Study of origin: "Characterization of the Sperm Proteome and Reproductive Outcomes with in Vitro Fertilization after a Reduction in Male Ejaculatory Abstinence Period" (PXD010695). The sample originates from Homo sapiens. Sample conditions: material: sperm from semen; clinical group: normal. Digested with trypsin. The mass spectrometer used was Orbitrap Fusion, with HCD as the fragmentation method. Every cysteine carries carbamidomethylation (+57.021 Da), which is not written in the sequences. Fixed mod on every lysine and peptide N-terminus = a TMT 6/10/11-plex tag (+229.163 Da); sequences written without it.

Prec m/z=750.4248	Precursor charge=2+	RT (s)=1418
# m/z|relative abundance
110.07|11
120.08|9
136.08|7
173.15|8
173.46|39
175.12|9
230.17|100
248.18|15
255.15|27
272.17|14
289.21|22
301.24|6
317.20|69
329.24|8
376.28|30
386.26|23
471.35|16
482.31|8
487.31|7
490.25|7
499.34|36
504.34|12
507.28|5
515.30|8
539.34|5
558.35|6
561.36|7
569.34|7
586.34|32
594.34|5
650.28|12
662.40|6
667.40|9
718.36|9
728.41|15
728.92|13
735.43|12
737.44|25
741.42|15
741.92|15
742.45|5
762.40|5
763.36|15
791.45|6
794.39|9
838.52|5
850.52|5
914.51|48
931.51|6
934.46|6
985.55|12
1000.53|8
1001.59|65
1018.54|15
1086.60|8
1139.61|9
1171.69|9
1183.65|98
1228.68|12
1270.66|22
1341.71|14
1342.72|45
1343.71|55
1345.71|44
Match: SPTAPFTSPLPR, probability 99%
Mods: only the fixed ones | Molecular formula: C66[13C]4H111N16[15N]O19 | Error: +0.3 ppm | Share of listed intensity explained: 48% | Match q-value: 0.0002 | Species: Homo sapiens | Order not shown by the fragments: P5-T7, P9-L10
Peak labels: 120.08: immonium F, 175.12: y1, 230.17: cleaved tag, 255.15: y2-NH3, 272.17: y2, 289.21: a1, 317.20: b1, 386.26: a2, 482.31: y4, 487.31: a3, 515.30: b3, 558.35: a4, 569.34: y5, 586.34: b4, 741.42: prec-H2O++, 741.92: prec-NH3++, 914.51: y8, 931.51: b7, 985.55: y9, 1000.53: b8-H2O, 1018.54: b8, 1086.60: y10, 1183.65: y11, 1228.68: b10
Likely co-fragmented peptide: MECLPTYK, 2+, precursor 750.40. Ions: 376.28: y1, 490.25: b2, 539.34: y2, 650.28: b3, 737.44: y4, 763.36: b4, 850.52: y5